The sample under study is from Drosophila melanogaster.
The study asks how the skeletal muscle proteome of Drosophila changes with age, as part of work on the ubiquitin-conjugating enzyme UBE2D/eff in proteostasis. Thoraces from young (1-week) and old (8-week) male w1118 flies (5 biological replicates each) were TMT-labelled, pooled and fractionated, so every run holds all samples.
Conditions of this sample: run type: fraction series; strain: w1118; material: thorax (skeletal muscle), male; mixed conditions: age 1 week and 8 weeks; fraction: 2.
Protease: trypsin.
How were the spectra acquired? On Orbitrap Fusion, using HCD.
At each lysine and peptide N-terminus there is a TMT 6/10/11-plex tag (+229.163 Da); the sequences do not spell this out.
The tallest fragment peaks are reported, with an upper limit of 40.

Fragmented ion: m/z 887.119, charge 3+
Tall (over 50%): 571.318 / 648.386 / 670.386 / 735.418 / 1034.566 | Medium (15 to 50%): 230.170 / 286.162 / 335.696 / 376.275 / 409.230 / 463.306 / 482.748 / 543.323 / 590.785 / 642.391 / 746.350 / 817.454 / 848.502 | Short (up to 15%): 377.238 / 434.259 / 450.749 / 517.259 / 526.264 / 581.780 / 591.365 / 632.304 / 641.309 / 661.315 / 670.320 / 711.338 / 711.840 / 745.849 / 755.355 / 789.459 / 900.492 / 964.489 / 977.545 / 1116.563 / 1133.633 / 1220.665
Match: FGHVFM(+15.99)SETGTSVGEISGQSK
Assignment confidence: 0.99
Elemental formula: C110[13C]8H185N27[15N]2O38S
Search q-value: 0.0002
Stretches of unproven order: G10-T11
Peak labels: 376.275 = y1, 463.306 = y2, 591.365 = y3, 648.386 = y4, 735.418 = y5, 848.502 = y6, 977.545 = y7, 1034.566 = y8, 1133.633 = y9, 1220.665 = y10, 377.238 = b1, 434.259 = b2, 571.318 = b3, 286.162 = b3 2+, 670.386 = b4, 335.696 = b4 2+, 817.454 = b5, 409.230 = b5 2+, 964.489 = b6, 482.748 = b6 2+, 526.264 = b7 2+, 590.785 = b8 2+, 641.309 = b9 2+, 900.492 = b6-CH4SO, 517.259 = b7-H2O 2+, 1116.563 = b8-CH4SO, 581.780 = b8-H2O 2+, 632.304 = b9-H2O 2+, 711.338 = b11-H2O 2+, 543.323 = a3, 642.391 = a4, 789.459 = a5, 230.170 = intact tag, 711.840 = b11-H2O 2+ 13C